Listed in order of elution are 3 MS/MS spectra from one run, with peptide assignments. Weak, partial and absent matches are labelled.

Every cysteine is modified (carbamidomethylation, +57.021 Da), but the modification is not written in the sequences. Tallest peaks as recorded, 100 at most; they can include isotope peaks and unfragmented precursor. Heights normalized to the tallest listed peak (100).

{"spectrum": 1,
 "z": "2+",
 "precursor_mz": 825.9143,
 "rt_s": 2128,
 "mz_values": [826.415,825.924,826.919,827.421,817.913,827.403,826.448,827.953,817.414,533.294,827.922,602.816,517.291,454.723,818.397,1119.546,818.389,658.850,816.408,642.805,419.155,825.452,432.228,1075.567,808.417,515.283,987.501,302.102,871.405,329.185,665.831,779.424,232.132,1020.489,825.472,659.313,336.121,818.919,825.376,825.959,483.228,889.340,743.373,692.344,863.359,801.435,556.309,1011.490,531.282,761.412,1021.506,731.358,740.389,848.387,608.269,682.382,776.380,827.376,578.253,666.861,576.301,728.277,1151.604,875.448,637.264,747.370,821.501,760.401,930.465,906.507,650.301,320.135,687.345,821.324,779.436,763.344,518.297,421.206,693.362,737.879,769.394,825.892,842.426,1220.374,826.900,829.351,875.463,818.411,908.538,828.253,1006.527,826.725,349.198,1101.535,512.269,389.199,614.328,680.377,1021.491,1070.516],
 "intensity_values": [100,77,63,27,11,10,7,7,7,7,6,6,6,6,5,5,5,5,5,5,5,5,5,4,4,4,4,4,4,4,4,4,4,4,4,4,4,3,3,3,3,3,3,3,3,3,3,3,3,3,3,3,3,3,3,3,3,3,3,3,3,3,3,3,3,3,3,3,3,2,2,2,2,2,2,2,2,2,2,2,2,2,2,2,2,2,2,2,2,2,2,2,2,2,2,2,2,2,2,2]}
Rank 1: none found
Measured neutral mass: 1649.814 Da

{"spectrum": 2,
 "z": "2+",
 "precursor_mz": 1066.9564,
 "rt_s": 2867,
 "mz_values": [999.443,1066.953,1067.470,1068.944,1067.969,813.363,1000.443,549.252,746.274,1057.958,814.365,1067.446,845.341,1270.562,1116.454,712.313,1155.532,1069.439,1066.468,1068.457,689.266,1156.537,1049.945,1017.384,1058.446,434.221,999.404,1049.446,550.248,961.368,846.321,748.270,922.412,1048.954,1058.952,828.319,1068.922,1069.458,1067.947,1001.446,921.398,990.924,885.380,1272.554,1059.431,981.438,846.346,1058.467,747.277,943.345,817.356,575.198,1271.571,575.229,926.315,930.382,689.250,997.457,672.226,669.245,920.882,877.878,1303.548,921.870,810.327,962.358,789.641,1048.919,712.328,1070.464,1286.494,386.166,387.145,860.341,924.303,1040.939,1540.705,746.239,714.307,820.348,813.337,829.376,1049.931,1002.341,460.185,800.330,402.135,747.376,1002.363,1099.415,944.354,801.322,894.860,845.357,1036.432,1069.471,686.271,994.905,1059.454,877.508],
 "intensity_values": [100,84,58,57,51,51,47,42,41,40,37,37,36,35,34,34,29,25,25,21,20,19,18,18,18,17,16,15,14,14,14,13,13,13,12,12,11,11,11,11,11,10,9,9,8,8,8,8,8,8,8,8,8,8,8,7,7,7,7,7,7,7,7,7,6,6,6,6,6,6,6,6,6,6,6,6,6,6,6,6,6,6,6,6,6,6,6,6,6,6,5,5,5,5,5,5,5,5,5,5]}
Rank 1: Q[+0.9840]YANDNGVDGVWTYDDATK - possible, 40%; QYANDN[+0.9840]GVDGVWTYDDATK - possible, 40%; QYAN[+0.9840]DNGVDGVWTYDDATK - unlikely, 15%
From protein: Immunoglobulin G-binding protein G (spg, P06654)
Residues: 328-346
Measured neutral mass: 2131.898 Da
Explained peaks (top candidate):
| m/z | ion |
|---|---|
| 434.221 | y4 |
| 549.252 | y5 |
| 712.313 | y6 |
| 813.363 | y7 |
| 999.443 | y8 |
| 1155.532 | y10 |
| 1270.562 | y11 |
| 1540.705 | y14 |
| 885.380 | y16²⁺ |
| 981.438 | y8-H2O |
| 460.185 | b4-H2O |
| 689.250 | b6-H2O |
| 746.274 | b7-H2O |
| 845.341 | b8-H2O |
| 846.321 | b8-NH3 |
| 1017.384 | b10-H2O |
| 1116.454 | b11-H2O |
| 1057.958 | parent-H2O²⁺ |
| 1058.446 | parent-NH3²⁺ |
| 1066.953 | parent²⁺ |
| 386.166 | int. DNGV |
| 747.277 | b7-H2O M+1 |
| 814.365 | y7 M+1 |
| 846.346 | b8-H2O M+1 |
| 1000.443 | y8 M+1 |
| 1001.446 | y8 M+2 |
| 1058.467 | parent-H2O²⁺ M+1 |
| 1058.952 | parent-NH3²⁺ M+1 |
| 1059.454 | parent-NH3²⁺ M+2 |
| 1067.446 | parent²⁺ M+1 |
| 1067.947 | parent²⁺ M+2 |
| 1068.457 | parent²⁺ M+3 |
| 1156.537 | y10 M+1 |
| 1271.571 | y11 M+1 |

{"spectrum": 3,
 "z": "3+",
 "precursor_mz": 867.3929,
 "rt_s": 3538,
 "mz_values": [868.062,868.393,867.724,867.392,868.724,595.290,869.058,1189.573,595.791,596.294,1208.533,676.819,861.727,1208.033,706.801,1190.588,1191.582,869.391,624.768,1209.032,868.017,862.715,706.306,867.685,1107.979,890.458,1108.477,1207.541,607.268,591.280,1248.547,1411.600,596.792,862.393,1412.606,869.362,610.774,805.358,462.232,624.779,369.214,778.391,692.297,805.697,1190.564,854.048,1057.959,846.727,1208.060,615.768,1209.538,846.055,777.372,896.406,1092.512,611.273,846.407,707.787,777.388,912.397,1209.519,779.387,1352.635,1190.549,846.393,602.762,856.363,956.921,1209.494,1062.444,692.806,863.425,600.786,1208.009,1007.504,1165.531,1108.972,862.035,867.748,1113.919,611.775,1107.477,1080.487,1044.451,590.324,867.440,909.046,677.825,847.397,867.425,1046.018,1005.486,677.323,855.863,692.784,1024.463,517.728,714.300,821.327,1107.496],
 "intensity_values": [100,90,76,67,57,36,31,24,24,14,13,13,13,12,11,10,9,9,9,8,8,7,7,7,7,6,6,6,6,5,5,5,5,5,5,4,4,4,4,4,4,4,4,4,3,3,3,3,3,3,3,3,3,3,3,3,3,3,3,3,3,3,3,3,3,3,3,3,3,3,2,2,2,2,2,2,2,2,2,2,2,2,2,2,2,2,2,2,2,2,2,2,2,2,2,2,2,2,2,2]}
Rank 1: not identified
Measured neutral mass: 2599.157 Da

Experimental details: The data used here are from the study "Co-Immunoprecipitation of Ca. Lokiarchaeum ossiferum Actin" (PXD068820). The material is from Candidatus Lokiarchaeum ossiferum. Experimental condition: material: formaldehyde-crosslinked cell lysate; treatment: anti-Lokiactin antibody pull-down; extract: immunoprecipitation, on-bead digest. Peptides were generated by digestion with trypsin. For these measurements the instrument was timsTOF HT.